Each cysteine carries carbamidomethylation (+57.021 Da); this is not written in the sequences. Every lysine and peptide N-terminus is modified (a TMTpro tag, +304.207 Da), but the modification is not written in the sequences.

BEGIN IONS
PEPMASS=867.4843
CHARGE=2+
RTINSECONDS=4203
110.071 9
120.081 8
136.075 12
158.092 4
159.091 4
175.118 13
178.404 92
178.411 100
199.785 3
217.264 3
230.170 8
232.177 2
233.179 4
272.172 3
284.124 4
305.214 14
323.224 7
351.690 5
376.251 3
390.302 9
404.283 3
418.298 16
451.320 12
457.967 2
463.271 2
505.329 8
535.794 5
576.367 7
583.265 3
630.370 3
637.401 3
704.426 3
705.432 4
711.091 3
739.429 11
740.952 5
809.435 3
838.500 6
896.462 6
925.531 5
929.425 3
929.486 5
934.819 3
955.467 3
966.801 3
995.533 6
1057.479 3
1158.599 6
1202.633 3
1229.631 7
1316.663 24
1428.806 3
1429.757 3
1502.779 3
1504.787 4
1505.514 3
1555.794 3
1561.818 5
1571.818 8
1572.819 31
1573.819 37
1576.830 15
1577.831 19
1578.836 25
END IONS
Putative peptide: LSAYVSYGGLLMR
Est. probability: 0.99
Competing matches: none in contention
Mods: only the fixed ones
Elemental formula: C73[13C]7H129N17[15N]2O21S
Calculated mass: 1732.9507 Da
Mass error: +1.9 ppm
Bonds covered: 9 of 12
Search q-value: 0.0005
Protein: DNA-directed RNA polymerases I, II, and III subunit RPABC3 (POLR2H, P52434)
Residues: 112-124
Taxon: Homo sapiens
Observed mass: 1732.954 Da
Order not shown by the fragments: Y7-G9
Interpreted peaks: 175.12 -> y(1) | 809.44 -> y(7) | 896.46 -> y(8) | 995.53 -> y(9) | 1158.60 -> y(10) | 1229.63 -> y(11) | 1316.66 -> y(12) | 418.30 -> b(1) | 505.33 -> b(2) | 576.37 -> b(3) | 739.43 -> b(4) | 838.50 -> b(5) | 925.53 -> b(6) | 1202.63 -> b(9) | 1428.81 -> b(11) | 158.09 -> y(1)-17 | 390.30 -> a(1) | 136.08 -> imm(Y) | 305.21 -> intact tag

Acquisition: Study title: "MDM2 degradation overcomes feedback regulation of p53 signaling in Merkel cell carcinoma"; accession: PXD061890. The sample under study is from Homo sapiens. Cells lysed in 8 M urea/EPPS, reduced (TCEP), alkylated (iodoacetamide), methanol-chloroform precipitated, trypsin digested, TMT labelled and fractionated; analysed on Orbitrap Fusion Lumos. Digestion: trypsin. Precursors were fragmented using HCD; instrument: Orbitrap Fusion Lumos.